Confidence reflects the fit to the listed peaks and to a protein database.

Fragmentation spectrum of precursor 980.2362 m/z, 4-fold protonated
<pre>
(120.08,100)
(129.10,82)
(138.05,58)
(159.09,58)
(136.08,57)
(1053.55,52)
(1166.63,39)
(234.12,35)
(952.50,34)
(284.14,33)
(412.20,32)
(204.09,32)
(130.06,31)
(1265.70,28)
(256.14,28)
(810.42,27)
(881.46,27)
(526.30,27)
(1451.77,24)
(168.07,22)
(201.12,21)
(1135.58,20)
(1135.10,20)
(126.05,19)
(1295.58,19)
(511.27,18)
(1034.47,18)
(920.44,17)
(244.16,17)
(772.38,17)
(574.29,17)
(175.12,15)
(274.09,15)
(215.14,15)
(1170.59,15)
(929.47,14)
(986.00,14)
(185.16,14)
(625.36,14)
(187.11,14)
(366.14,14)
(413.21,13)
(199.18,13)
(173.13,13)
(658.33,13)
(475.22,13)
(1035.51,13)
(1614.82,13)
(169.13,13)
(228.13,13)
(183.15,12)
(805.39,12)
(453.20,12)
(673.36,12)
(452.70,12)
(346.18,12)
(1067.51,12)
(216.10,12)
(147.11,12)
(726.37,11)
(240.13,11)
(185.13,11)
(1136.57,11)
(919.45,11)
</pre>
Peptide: NFPWQVFFDNPWAGGALINEYWVLTAAHVVEGNR - 99%
Modifications: none | Matched intensity: 57% | Backbone bonds with an ion: 20 of 33 | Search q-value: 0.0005 | From protein: Complement C1s subcomponent (C1S, P09871) | Position in protein: 448-481 | Taxon: Homo sapiens | Measured neutral mass: 3916.916 Da | Residues the ladder does not order: N1-V6, F8-N10, P11-W12, G14-L17, N19-E20, G32-N33
Assignments:
m/z 120.08: immonium F
m/z 136.08: immonium Y
m/z 159.09: immonium W
m/z 175.12: y1
m/z 185.13: int(AL)
m/z 215.14: int(LT)
m/z 228.13: int(QV)
m/z 234.12: a2
m/z 256.14: int(PW-CO)
m/z 284.14: int(PW)
m/z 346.18: y3
m/z 412.20: int(PWQ)
m/z 475.22: y4
m/z 511.27: int(PWQV)
m/z 574.29: y5
m/z 658.33: int(PWQVF)
m/z 673.36: y6
m/z 772.38: b6
m/z 810.42: y7
m/z 881.46: y8
m/z 919.45: b7
m/z 929.47: y16^2
m/z 952.50: y9
m/z 986.00: y17^2
m/z 1053.55: y10
m/z 1135.10: y21^2
m/z 1166.63: y11
m/z 1170.59: y22^2
m/z 1265.70: y12
m/z 1295.58: b10
m/z 1451.77: y13
m/z 1614.82: y14

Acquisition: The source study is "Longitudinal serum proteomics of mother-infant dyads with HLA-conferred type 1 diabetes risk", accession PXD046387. Species of origin: Homo sapiens. Sample details: material: cord blood serum; clinical group: HLA-conferred type 1 diabetes risk; time: birth. For digestion, trypsin was used. Spectra were recorded on Q Exactive HF using HCD fragmentation.